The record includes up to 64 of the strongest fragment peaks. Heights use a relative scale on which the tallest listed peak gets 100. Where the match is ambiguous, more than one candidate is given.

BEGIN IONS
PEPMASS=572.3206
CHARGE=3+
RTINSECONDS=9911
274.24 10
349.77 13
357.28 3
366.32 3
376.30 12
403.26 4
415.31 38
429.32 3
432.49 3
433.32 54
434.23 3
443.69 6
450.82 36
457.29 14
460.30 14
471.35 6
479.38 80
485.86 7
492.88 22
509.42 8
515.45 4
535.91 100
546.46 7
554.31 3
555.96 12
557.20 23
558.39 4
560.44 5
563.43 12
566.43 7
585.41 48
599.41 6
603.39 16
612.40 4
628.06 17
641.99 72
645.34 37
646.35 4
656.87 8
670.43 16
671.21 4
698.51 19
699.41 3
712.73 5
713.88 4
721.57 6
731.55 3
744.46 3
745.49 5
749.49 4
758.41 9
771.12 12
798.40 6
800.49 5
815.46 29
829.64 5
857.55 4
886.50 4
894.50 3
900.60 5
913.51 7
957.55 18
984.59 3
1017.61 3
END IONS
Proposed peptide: [TMT6plex]-GLQAVMAGLANGEVR (prob. 0.99)
Modifications: a TMT 6/10/11-plex tag on the N-terminus
Elemental formula: C70[13C]4H128N21[15N]O22S
Calculated monoisotopic mass: 1713.9399 Da
Error: +0.1 ppm
Matched intensity: 63%
Bonds covered: 10 of 14
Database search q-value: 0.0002
Precursor neutral mass: 1713.940 Da
Order not fixed by the main ion series: G1-A4, A10-N11
Fragment annotation: 274.24: y2, 403.26: y3, 460.30: y4, 645.34: y6, 758.41: y7, 815.46: y8, 886.50: y9, 443.69: y9^2, 1017.61: y10, 509.42: y10^2, 599.41: b4, 698.51: b5, 349.77: b5^2, 829.64: b6, 415.31: b6^2, 900.60: b7, 450.82: b7^2, 957.55: b8, 479.38: b8^2, 535.91: b9^2, 656.87: b12^2, 721.57: b13^2, 771.12: b14^2, 557.20: y5-NH3, 798.40: y8-NH3, 585.41: y12-H2O^2, 670.43: a5, 558.39: y5-NH3 M+1, 646.35: y6 M+1, 699.41: b5 M+1

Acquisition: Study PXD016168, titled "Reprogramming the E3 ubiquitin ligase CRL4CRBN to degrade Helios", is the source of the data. Sampled organism(s): Homo sapiens. The proteins had been digested by trypsin. Spectra were acquired by CID fragmentation; the instrument was Orbitrap Fusion Lumos. Fragment masses are of low resolution, good to about 0.5 m/z.